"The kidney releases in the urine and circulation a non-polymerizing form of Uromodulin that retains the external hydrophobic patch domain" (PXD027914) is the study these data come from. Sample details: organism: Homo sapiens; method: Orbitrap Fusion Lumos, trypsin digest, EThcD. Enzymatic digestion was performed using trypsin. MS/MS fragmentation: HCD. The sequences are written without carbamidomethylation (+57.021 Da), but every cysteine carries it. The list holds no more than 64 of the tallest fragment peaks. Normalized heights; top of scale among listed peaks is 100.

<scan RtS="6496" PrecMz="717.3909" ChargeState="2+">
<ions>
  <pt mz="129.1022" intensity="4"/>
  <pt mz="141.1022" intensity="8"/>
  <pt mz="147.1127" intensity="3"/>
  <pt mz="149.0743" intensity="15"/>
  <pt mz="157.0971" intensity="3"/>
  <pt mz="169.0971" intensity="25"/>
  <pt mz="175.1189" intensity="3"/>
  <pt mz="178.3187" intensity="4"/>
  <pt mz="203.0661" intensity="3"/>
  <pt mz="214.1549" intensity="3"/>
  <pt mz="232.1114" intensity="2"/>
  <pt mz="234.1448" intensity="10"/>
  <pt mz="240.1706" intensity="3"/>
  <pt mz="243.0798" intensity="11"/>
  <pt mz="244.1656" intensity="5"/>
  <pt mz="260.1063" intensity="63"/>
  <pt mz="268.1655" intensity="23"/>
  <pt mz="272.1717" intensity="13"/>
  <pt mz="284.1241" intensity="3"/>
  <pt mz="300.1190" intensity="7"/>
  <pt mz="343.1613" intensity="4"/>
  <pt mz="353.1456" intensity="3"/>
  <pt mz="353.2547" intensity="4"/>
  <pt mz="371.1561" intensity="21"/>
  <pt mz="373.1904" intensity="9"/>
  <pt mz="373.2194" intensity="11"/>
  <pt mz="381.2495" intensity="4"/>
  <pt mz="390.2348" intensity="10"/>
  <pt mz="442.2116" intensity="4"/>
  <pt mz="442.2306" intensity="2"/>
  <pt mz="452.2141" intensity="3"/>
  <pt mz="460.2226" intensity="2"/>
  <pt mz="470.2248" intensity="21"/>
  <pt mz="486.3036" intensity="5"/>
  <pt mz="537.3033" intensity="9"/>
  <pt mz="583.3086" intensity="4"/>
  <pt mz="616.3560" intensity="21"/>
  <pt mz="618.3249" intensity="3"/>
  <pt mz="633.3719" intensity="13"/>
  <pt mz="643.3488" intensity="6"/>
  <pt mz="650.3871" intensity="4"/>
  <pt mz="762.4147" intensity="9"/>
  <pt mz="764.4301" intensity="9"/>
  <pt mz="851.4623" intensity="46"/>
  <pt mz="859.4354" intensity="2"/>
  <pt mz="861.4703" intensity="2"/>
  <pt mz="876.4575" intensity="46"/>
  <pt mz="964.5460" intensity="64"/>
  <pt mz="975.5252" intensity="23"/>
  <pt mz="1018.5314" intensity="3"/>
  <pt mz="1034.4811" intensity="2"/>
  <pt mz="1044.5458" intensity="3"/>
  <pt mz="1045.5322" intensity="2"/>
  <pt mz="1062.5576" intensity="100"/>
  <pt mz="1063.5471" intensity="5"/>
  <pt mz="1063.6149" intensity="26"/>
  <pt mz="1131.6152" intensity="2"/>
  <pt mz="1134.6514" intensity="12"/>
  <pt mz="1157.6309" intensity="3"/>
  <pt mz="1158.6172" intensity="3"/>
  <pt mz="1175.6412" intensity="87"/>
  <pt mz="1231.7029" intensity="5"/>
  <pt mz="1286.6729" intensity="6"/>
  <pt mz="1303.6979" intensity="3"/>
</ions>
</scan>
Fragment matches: 147.1127 y1, 234.1448 y2, 390.2348 y4, 537.3033 y5, 650.3871 y6, 764.4301 y7, 851.4623 y8, 964.5460 y9, 1063.6149 y10, 1134.6514 y11, 1231.7029 y12, 616.3560 y12++, 203.0661 b2, 300.1190 b3, 371.1561 b4, 470.2248 b5, 583.3086 b6, 1044.5458 b10, 129.1022 y1-H2O, 353.1456 b4-H2O, 452.2141 b5-H2O, 343.1613 a4, 442.2306 a5, 268.1655 internal-PAV, 284.1241 internal-DPA, 381.2495 internal-PAVI
Peptide call: SDPAVISNLFGVSK
Reliability: 90%
Modifications: none
Theoretical neutral mass: 1432.7562 Da
Bond coverage: 11 of 13
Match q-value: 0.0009